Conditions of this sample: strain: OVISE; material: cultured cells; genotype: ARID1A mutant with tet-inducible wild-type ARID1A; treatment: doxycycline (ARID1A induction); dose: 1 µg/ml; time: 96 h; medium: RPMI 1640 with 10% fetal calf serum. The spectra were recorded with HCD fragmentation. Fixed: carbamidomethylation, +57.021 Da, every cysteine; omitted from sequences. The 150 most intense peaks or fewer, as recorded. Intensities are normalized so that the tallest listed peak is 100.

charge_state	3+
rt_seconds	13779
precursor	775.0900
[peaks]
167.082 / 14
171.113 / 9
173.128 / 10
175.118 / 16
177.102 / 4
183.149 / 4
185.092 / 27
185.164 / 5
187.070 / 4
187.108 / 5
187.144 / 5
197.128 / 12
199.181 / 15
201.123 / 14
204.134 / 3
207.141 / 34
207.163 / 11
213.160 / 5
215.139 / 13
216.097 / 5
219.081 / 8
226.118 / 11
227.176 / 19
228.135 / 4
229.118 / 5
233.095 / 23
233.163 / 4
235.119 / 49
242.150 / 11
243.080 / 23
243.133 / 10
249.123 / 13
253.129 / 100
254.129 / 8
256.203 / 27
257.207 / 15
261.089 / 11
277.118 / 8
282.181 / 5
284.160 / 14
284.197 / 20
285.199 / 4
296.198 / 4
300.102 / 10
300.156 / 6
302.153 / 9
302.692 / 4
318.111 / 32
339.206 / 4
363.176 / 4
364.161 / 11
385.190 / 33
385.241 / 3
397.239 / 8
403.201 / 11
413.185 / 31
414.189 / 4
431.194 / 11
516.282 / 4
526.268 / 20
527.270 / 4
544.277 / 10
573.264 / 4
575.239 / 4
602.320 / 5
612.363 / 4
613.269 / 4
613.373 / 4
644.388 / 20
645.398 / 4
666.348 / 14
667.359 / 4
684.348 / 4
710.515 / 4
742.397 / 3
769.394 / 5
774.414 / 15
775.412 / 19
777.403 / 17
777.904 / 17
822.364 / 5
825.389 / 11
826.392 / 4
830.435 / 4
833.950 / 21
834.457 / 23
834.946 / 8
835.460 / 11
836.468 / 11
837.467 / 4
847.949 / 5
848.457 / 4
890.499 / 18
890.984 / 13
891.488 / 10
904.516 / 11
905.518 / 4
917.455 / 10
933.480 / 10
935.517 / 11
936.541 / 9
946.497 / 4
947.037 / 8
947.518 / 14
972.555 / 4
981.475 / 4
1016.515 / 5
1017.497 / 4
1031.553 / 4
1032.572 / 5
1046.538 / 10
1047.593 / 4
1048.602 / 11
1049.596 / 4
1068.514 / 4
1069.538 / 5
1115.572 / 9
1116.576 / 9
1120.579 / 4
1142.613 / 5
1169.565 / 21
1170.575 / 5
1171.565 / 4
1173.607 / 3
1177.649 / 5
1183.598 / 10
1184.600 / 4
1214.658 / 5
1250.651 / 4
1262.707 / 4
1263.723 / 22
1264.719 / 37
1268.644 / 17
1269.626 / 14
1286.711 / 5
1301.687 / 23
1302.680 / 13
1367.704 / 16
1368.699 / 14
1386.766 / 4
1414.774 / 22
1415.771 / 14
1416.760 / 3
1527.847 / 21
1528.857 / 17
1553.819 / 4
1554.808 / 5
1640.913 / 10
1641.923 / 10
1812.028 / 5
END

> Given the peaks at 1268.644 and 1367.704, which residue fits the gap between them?
Gap 99.060: valine (V), residue mass 99.068.

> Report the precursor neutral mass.
Taking the proton mass 1.00728 off the m/z and then multiplying by 3 gives 2322.248 Da.

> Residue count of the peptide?
It contains 21 residues.

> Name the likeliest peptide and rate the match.
EMGLLLLSVVVTSRPEAFQPH
ID confidence: very high

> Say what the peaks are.
233.095 -> a2; 235.119 -> y2-H2O; 243.080 -> b2-H2O; 253.129 -> y2; 261.089 -> b2; 284.197 -> int(GLL); 285.199 -> int(GLL) isotope; 300.102 -> b3-H2O; 300.156 -> y5++; 302.153 -> int(MGL); 318.111 -> b3; 363.176 -> y3-H2O; 364.161 -> y3-NH3; 385.241 -> int(SVVV); 403.201 -> a4; 413.185 -> b4-H2O; 414.189 -> b4-H2O isotope; 431.194 -> b4; 516.282 -> a5; 526.268 -> b5-H2O; 527.270 -> b5-H2O isotope; 544.277 -> b5; 573.264 -> int(PEAFQ); 684.348 -> y12++; 777.403 -> y14++; 777.904 -> y14++ isotope; 825.389 -> y7; 826.392 -> y7 isotope; 833.950 -> y15++; 834.457 -> y15++ isotope; 890.499 -> y16++; 947.037 -> y17++; 981.475 -> y8; 1068.514 -> y9; 1169.565 -> y10; 1170.575 -> y10 isotope; 1268.644 -> y11; 1367.704 -> y12; 1368.699 -> y12 isotope; 1553.819 -> y14

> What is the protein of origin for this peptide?
Importin-4 (IPO4, Q8TEX9), residues 136 to 156.

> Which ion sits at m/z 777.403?
The signal at m/z 777.403 is annotated y14++: the last 14 residues (SVVVTSRPEAFQPH), charge 2+.